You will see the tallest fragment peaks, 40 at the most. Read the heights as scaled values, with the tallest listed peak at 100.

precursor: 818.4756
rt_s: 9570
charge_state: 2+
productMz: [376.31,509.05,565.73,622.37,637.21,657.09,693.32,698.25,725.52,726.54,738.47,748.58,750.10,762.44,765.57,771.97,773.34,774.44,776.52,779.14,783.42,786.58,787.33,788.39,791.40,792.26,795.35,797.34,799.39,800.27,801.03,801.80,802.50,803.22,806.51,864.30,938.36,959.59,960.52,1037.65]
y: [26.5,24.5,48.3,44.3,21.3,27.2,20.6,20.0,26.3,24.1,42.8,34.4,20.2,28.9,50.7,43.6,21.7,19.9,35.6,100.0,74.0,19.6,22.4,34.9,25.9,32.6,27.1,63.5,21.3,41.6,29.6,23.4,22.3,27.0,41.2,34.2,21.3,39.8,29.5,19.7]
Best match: [+229.1629]-WFYIVVVPIDR [fairly high]
Modified residues: a TMT 6/10/11-plex tag on the N-terminus | Mass error: -1.3 ppm | Explained intensity: 9% | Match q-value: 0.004 | Protein's organism: Homo sapiens | Observed mass: 1634.937 Da
Fragment annotation: 698.25 is a3 or y6, 797.34 is y7, 938.36 is b5, 1037.65 is b6

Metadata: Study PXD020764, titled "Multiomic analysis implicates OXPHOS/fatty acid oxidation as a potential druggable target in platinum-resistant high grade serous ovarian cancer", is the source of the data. The sample was obtained from Homo sapiens. Sample conditions: material: cells; health: high grade serous ovarian cancer; extract: acetyl-lysine peptide enrichment (acetylome); multiplexed conditions: cell line pairs (platinum-sensitive and resistant), carboplatin 8 h, 24 h or vehicle, plus bridge channel. The proteins had been digested by trypsin. MS instrument: Orbitrap Fusion | fragmentation: CID. The fragment scans are low resolution (about ±0.5 m/z).